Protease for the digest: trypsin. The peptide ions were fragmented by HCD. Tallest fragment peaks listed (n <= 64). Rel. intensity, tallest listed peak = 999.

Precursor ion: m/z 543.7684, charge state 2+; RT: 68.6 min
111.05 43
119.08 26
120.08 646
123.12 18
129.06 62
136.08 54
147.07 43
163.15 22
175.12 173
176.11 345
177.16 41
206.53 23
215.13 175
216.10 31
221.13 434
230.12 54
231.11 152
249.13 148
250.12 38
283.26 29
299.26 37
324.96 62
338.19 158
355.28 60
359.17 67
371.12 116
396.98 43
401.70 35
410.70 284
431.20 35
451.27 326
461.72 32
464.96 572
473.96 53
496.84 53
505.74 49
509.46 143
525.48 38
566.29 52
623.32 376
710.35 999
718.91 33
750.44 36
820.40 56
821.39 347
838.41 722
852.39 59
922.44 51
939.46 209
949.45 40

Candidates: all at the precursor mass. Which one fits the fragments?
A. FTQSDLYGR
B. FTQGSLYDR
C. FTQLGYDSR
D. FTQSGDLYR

D: FTQSGDLYR.

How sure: confident
Annotation:
- y6, 710.35
- y7, 838.41
- Imm-F, 120.08
- a2, 221.13
- y5, 623.32
- y7-NH3, 821.39
- y3, 451.27
- y7-H2O++, 410.70
- y8, 939.46
- y1, 175.12
- y2, 338.19
- b2-H2O, 231.11
- b2, 249.13
- b3-H2O, 359.17
- y7-H2O, 820.40
- Imm-Y, 136.08
- int(TQ), 230.12
- y4, 566.29
- y8-NH3++, 461.72
- int(QS), 216.10